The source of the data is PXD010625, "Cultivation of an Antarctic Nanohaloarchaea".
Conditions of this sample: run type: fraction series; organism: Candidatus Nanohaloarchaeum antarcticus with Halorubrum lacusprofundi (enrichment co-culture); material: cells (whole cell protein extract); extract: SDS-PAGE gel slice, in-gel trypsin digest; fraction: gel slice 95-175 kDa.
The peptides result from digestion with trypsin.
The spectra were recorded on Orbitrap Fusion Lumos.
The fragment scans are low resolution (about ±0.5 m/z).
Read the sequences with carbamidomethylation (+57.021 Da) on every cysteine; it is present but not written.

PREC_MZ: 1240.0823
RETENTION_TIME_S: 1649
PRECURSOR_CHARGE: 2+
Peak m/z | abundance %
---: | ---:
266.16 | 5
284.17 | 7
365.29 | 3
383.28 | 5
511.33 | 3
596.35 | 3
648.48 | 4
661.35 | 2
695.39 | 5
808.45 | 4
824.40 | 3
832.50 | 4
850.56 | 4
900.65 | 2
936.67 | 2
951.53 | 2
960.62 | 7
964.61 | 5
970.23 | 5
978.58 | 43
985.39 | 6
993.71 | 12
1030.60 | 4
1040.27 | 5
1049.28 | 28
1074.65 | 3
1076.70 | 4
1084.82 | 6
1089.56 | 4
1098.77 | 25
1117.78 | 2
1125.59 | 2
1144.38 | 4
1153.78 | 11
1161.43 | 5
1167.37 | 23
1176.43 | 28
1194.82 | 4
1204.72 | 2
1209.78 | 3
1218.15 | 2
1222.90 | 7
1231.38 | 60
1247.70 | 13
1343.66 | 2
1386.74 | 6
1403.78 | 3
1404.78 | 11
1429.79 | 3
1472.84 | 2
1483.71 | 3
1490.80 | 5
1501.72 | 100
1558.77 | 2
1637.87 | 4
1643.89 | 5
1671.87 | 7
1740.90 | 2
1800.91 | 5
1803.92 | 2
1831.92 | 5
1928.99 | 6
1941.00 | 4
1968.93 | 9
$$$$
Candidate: SAAGTYGAYFSRPGN(+0.98)GICHQVHK - 99%
Mods: deamidation on N15 | Precursor error: +0.1 ppm | Explained intensity: 71% | Backbone bonds with an ion: 16 of 22 | Measured neutral mass: 2478.150 Da | Order not shown by the fragments: S1-A3, G4-Y6, P13-N15
Peak identities:
mz,ion
266.16,y2-H2O
284.17,y2
365.29,y3-H2O
383.28,y3
511.33,y4
648.48,y5
661.35,b8-H2O
808.45,y6
824.40,b9-H2O
936.67,y16++
960.62,y8-H2O
978.58,y8
1049.28,b20++
1098.77,b21++
1125.59,y20++
1167.37,b22++
1204.72,a12
1231.38,parent-H2O++
1247.70,y11
1403.78,y12
1472.84,y13-H2O
1483.71,b15-H2O
1490.80,y13
1501.72,b15
1558.77,b16
1637.87,y14
1643.89,a17
1671.87,b17
1800.91,y15
1803.92,a18
1831.92,b18
1928.99,y17
1941.00,a19
1968.93,b19